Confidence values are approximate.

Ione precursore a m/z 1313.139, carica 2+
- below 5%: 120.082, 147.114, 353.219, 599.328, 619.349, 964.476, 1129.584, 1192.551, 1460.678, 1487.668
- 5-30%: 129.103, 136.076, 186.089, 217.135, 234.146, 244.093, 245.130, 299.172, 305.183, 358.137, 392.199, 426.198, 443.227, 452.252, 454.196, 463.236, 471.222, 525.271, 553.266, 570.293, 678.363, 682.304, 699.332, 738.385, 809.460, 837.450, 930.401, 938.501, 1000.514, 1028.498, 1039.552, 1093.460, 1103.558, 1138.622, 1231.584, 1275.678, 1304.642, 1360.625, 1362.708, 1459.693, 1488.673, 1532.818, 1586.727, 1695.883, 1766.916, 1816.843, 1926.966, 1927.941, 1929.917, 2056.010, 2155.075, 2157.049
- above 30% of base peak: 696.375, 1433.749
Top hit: GDANIVEC(cam)AYVASHVTELPFFASK [confident, 99%]
Elemental formula: C118H177N29O37S
Monoisotopic mass: 2624.2581 Da
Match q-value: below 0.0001
Residues the ladder does not order: G1-A3
Peaks accounted for: 120.082: imm. F | 129.103: y1-H2O | 136.076: imm. Y | 147.114: y1 | 186.089: AN internal | 217.135: PF-CO internal | 234.146: y2 | 244.093: b3 | 245.130: PF internal | 299.172: ANI internal | 305.183: y3 | 358.137: b4 | 392.199: PFF internal | 443.227: a5 | 452.252: y4 | 454.196: b5-NH3 | 463.236: PFFA internal | 471.222: b5 | 553.266: b6-NH3 | 570.293: b6 | 599.328: y5 | 678.363: y6-H2O | 682.304: b7-NH3 | 696.375: y6 | 699.332: b7 | 809.460: y7 | 930.401: b9 | 938.501: y8 | 1028.498: y18++ | 1039.552: y9 | 1093.460: b10 | 1138.622: y10 | 1192.551: b11 | 1231.584: b23-NH3++ | 1275.678: y11 | 1304.642: p-NH3++ | 1362.708: y12 | 1433.749: y13 | 1487.668: b14 | 1488.673: b14 isotope | 1532.818: y14 | 1586.727: b15 | 1695.883: y15 | 1766.916: y16 | 1816.843: b17 | 1926.966: y17 | 1929.917: b18 | 2056.010: y18 | 2155.075: y19

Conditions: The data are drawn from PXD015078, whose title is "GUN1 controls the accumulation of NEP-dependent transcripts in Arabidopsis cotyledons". The sample derives from Arabidopsis thaliana. Experimental condition: strain: Col-0; genotype: wild type; material: seedlings (cotyledons); treatment: lincomycin; time: 6 days after sowing; extract: soluble protein fraction. Protein cleavage by trypsin. Tandem mass spectra were obtained on Q Exactive.